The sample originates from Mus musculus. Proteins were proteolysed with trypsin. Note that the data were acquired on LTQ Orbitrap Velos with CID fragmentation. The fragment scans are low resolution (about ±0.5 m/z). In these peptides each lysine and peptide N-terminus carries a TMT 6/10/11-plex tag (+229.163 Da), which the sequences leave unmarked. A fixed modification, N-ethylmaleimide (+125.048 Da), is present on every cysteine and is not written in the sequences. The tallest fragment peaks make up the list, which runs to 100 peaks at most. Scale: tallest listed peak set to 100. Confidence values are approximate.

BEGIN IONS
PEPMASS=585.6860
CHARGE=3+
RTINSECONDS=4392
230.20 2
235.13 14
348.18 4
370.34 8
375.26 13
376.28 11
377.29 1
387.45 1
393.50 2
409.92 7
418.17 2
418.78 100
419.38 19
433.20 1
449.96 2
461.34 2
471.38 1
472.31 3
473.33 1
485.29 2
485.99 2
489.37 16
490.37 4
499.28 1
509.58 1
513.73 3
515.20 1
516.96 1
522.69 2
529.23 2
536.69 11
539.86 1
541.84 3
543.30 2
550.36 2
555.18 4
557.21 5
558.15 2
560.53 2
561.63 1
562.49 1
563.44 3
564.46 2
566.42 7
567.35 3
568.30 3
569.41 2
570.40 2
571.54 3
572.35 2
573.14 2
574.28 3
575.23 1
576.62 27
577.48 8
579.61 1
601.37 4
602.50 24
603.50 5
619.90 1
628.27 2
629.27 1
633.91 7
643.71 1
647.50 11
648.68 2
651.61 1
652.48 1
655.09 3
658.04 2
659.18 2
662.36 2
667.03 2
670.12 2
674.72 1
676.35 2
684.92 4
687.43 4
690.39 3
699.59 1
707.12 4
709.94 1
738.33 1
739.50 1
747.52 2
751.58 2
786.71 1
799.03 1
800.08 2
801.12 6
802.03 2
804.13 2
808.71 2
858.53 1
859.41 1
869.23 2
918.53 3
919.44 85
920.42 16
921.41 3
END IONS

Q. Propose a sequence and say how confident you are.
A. LFWAGDPHLIK 0.99

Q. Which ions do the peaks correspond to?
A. 376.28 y1 | 489.37 y2 | 602.50 y3 | 418.78 y5^2+ | 919.44 b6 | 690.39 b10^2+ | 377.29 y1 isotope | 603.50 y3 isotope | 920.42 b6 isotope

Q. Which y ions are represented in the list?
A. y1, y2, y3 and y5.